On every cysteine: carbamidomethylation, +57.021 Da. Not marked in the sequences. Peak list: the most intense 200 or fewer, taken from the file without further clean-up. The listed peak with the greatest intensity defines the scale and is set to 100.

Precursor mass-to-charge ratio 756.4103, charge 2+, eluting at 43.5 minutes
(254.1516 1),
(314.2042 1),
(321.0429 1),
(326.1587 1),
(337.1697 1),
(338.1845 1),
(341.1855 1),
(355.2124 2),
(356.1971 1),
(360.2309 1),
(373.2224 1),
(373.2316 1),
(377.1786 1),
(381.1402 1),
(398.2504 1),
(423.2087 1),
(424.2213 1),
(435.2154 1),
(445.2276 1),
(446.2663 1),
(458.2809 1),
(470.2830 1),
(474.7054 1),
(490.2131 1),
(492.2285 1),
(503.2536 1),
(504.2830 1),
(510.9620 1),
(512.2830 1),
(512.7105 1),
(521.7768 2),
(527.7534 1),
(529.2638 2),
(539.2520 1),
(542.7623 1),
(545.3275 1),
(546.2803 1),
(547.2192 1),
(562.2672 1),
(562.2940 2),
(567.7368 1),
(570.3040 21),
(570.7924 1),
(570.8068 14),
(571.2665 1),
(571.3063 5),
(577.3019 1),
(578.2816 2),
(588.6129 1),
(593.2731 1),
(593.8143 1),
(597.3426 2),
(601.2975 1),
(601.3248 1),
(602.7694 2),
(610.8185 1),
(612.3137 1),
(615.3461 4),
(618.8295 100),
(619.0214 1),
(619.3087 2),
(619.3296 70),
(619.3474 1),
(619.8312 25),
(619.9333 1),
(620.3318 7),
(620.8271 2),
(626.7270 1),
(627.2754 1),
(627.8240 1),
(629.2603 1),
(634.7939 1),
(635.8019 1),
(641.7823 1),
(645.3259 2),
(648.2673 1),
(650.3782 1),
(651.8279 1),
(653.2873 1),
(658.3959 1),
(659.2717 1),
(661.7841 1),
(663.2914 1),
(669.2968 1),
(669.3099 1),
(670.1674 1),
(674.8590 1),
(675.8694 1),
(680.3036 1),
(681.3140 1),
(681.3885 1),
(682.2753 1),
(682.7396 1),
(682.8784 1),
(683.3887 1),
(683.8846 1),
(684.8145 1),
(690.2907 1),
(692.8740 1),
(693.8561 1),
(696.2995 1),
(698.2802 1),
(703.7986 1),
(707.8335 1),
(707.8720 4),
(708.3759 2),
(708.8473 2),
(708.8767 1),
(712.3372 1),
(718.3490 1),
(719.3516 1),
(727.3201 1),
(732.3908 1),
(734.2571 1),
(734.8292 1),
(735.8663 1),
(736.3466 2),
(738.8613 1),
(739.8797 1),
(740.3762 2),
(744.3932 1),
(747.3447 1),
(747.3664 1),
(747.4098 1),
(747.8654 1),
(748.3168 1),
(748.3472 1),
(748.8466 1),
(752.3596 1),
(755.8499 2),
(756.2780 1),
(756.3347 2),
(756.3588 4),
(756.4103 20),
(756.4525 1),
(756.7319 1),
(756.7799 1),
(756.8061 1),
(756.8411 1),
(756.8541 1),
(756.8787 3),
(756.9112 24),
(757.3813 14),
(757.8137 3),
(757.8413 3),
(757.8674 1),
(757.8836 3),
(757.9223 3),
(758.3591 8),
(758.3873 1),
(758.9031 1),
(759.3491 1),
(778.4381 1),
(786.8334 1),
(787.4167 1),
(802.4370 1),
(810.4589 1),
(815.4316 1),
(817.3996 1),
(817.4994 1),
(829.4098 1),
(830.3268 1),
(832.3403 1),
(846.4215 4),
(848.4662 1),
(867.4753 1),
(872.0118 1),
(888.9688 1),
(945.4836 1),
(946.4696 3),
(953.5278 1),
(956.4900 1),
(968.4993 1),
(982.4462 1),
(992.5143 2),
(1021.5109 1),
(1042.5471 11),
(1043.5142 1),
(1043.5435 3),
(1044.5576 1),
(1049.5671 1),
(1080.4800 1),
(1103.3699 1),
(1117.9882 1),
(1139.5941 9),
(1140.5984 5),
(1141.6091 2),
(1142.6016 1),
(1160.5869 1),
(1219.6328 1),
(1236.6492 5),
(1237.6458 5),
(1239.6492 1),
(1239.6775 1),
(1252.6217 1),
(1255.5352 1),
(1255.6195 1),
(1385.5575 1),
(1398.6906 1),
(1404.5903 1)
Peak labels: 732.3908 = y(6), 846.4215 = y(7), 945.4836 = y(8), 1042.5471 = y(9), 521.7768 = y(9)++, 1139.5941 = y(10), 570.3040 = y(10)++, 1236.6492 = y(11), 618.8295 = y(11)++, 682.8784 = y(12)++, 373.2224 = b(3), 470.2830 = b(4), 867.4753 = b(8), 829.4098 = y(7)-NH3, 1219.6328 = y(11)-NH3, 355.2124 = b(3)-H2O, 356.1971 = b(3)-NH3, 747.4098 = precursor-H2O++, 756.4103 = precursor++, 570.8068 = y(10)++ isotope, 571.3063 = y(10)++ 2nd isotope, 619.3296 = y(11)++ isotope, 619.8312 = y(11)++ 2nd isotope, 620.3318 = y(11)++ 3rd isotope, 1043.5435 = y(9) isotope, 1140.5984 = y(10) isotope, 1141.6091 = y(10) 2nd isotope, 1237.6458 = y(11) isotope
Sequence: FKPPPVNSNIGWR, 0.99
Modifications: none; Elemental formula: C71H106N20O17; Precursor error: +1.0 ppm; Share of listed intensity explained: 58%; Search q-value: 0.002; Neutral mass: 1510.806 Da

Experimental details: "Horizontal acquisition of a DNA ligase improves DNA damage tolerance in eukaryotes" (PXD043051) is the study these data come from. Source organism: Adineta vaga. Sample details: material: whole animal soluble protein extract. Peptides were produced with trypsin as the protease. These spectra were measured on timsTOF Pro.